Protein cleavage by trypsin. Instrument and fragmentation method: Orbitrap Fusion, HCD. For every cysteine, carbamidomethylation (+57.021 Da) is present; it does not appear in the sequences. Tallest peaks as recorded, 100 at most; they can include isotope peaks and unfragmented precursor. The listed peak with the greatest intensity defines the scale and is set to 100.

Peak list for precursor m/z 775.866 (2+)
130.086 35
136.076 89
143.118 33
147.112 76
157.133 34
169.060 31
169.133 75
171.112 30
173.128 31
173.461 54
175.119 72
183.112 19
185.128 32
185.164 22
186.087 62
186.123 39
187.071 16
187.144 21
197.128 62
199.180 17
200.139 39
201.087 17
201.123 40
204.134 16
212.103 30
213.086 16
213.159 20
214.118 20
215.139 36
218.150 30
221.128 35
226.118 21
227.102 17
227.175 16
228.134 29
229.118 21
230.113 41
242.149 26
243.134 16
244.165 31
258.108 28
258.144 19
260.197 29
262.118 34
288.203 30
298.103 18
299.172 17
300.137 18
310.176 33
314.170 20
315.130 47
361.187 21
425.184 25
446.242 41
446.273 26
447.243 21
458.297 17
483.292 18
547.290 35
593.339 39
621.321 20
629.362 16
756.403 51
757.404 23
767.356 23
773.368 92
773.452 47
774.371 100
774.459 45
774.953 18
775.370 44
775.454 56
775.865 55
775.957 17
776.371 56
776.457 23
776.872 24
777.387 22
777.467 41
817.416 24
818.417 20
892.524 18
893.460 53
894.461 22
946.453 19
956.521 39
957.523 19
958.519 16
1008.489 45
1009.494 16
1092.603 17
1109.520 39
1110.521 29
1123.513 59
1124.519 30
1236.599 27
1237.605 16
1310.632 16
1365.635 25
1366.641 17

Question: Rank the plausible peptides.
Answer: GQELDDHYFGTIR
Assignment confidence: 99%

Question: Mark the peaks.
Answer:
* 136.076 = immonium Y
* 169.060 = b2-NH3
* 175.119 = y1
* 186.087 = b2
* 288.203 = y2
* 298.103 = b3-NH3
* 315.130 = b3
* 446.273 = y4
* 593.339 = y5
* 756.403 = y6
* 757.404 = y6 iso1
* 767.356 = p-NH3 2+
* 775.865 = p 2+
* 776.371 = p 2+ iso1
* 776.872 = p 2+ iso2
* 893.460 = y7
* 894.461 = y7 iso1
* 1008.489 = y8
* 1009.494 = y8 iso1
* 1123.513 = y9
* 1124.519 = y9 iso1
* 1236.599 = y10
* 1237.605 = y10 iso1
* 1365.635 = y11
* 1366.641 = y11 iso1

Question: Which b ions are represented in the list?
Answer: b2 and b3.